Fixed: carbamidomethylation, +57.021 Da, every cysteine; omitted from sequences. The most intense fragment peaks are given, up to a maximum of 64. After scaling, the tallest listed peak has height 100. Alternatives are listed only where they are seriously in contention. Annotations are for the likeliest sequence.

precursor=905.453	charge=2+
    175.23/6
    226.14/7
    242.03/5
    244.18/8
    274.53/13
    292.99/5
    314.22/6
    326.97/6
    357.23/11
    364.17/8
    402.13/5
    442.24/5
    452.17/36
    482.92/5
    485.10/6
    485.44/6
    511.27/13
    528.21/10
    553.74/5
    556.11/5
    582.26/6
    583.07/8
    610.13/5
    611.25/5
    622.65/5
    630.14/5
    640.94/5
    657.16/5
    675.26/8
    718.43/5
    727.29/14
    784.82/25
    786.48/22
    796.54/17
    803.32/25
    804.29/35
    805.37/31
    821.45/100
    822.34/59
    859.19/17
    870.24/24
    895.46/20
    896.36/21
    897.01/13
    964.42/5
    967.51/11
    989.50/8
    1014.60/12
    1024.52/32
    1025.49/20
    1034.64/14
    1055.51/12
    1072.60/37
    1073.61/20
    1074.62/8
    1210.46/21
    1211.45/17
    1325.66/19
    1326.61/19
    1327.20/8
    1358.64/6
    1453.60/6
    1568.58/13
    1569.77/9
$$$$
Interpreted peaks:
175.23	y1
357.23	b3
452.17	y3
485.44	b4
582.26	b5-H2O
718.43	y13-H2O(2+)
727.29	y13(2+)
784.82	y14(2+)
786.48	b7
796.54	y7
895.46	y8
896.36	parent-H2O(2+)
1014.60	b9
1024.52	y9
1025.49	y9+i
1210.46	y11
1211.45	y11+i
1325.66	y12
1326.61	y12+i
1358.64	b13
1453.60	y13
ID: LKDKDSVEVGTADYNR
Reliability: 99%
PTMs: none
Explained intensity: 36%
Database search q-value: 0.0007
Observed mass: 1808.891 Da

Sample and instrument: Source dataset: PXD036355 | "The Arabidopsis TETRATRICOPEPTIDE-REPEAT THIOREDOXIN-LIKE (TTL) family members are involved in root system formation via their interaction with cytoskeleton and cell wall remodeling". The sample was sourced from Arabidopsis thaliana. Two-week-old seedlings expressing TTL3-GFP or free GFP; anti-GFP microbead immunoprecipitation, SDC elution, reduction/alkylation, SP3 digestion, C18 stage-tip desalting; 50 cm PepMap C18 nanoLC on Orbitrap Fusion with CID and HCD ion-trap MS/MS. Sample conditions: material: seedlings (2-week-old); extract: anti-GFP immunoprecipitate. Protein cleavage by trypsin. The mass spectrometer used for acquisition was Orbitrap Fusion. Low-resolution MS/MS; allow 0.5 m/z on fragment masses.